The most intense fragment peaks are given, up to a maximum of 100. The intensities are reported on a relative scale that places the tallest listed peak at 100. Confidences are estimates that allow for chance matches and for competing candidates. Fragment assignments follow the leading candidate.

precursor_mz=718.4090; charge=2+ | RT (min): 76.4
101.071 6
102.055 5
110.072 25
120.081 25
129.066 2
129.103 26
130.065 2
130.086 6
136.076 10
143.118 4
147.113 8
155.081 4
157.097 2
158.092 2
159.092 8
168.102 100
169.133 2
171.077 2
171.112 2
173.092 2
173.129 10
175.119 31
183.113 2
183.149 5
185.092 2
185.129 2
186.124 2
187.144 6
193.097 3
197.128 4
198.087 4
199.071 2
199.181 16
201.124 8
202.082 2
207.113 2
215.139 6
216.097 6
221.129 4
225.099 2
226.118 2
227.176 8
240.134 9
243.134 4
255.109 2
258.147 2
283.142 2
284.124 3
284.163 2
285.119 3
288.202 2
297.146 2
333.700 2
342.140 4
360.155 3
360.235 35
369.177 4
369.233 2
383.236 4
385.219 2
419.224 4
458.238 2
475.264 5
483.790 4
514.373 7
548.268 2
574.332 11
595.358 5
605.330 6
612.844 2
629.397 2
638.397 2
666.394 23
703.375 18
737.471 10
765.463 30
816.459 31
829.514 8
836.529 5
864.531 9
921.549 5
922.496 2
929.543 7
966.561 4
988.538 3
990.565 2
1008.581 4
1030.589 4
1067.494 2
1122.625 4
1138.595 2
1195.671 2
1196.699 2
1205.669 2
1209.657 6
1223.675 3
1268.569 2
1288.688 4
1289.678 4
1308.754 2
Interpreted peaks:
175.119	y1+ +R
288.202	y2+ +L
514.373	y4+ +LL
629.397	y5+ +D
829.514	y7+ +SI
966.561	y8+ +H
483.790	y8++
1209.657	y11+ +AGD
605.330	y11++
227.176	b2+ +LL
158.092	y1-NH3+
199.181	a2+
110.072	Imm-H
Candidate: LLAGDHSIDLLLR
Confidence: secure
Chemical formula: C64H110N18O19
Bonds covered: 7 of 12
Measured neutral mass: 1434.803 Da

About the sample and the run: The sample was obtained from Felis catus. The proteins had been digested by trypsin. Acquired on Q Exactive HF with HCD.